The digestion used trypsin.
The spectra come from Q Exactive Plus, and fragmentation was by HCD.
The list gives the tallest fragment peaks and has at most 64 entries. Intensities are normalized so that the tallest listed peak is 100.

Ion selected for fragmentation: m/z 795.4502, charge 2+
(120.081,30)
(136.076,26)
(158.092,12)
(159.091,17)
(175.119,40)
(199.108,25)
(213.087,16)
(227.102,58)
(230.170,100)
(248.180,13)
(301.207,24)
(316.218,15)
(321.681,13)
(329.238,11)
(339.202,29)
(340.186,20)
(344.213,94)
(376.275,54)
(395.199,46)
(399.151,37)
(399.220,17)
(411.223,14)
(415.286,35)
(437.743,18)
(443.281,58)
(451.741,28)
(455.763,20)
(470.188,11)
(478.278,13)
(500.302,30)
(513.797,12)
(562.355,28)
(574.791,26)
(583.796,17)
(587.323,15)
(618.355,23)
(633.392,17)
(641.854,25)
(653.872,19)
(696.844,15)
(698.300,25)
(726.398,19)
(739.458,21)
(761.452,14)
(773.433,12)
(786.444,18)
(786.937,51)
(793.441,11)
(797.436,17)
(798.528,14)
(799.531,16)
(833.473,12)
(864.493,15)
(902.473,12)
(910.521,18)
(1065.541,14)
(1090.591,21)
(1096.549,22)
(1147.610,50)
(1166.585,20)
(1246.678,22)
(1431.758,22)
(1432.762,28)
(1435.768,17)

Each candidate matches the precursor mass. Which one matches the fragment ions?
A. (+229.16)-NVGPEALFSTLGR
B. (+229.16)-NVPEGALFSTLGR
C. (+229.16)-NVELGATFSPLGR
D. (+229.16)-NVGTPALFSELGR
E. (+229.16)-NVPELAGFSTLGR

A, namely (+229.16)-NVGPEALFSTLGR. Tally of matched b and y ions: 11 for A, 9 for B, 5 for C, 8 for D and 6 for E.

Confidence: very high, 99%
What each peak is: 230.170: cleaved tag | 344.213: b1 | 443.281: b2 | 786.937: precursor-NH3^2+ | 1147.610: y11 | 175.119: y1 | 415.286: a2 | 500.302: b3 | 120.081: Imm-F | 1246.678: y12 | 1090.591: y10 | 726.398: b5 | 786.444: precursor-H2O^2+ | 910.521: b7 | 797.436: b6 | 316.218: a1 | 864.493: y8 | 411.223: internal-PEAL | 158.092: y1-NH3